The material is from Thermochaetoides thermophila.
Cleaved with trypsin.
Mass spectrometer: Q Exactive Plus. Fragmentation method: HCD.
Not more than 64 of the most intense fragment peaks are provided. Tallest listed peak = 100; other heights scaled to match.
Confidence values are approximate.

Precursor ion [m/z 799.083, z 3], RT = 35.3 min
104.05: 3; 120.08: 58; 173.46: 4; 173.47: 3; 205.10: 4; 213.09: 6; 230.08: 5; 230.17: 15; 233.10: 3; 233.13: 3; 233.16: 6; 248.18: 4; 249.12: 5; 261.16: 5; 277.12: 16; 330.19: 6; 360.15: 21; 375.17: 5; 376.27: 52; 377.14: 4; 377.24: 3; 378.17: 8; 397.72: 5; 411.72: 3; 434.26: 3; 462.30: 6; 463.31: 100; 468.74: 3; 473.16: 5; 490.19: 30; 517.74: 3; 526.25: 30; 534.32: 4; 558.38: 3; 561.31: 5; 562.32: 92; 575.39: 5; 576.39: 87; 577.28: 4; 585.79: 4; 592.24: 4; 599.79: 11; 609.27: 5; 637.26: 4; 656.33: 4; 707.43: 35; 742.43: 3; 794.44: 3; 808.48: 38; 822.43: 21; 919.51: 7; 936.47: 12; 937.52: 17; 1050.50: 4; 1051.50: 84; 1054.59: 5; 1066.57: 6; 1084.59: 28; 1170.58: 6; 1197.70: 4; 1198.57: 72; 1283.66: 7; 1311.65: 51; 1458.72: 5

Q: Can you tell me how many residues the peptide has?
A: 16 residues.

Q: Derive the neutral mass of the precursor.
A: Neutral mass: 2394.227 Da; formula: (m/z − 1.00728) × 3.

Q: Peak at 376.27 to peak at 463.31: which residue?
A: Subtraction gives 87.04, which matches the residue mass of serine (S) (87.03).

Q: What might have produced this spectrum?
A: [TMT6plex]-FGQPYNDFIFETMLSK[TMT6plex] - 0.99

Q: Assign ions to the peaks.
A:
immonium M: 104.05
immonium F: 120.08
internal TM-CO: 205.10
internal ND: 230.08
cleaved tag: 230.17
internal TM: 233.10
internal FI-CO: 233.16
internal FE-CO: 249.12
internal FI: 261.16
internal FE: 277.12
internal FET-H2O: 360.15
internal PYN: 375.17
y1: 376.27
internal NDF: 377.14
b1: 377.24
internal FET: 378.17
b2: 434.26
y2: 463.31
internal PYND: 490.19
a3: 534.32
y3-H2O: 558.38
b3: 562.32
y3: 576.39
internal PYNDF: 637.26
y4: 707.43
a5: 794.44
y5: 808.48
b5: 822.43
y6-H2O: 919.51
b6: 936.47
y6: 937.52
b7: 1051.50
y7-H2O: 1066.57
y7: 1084.59
a8: 1170.58
b8: 1198.57
a9: 1283.66
b9: 1311.65
b10: 1458.72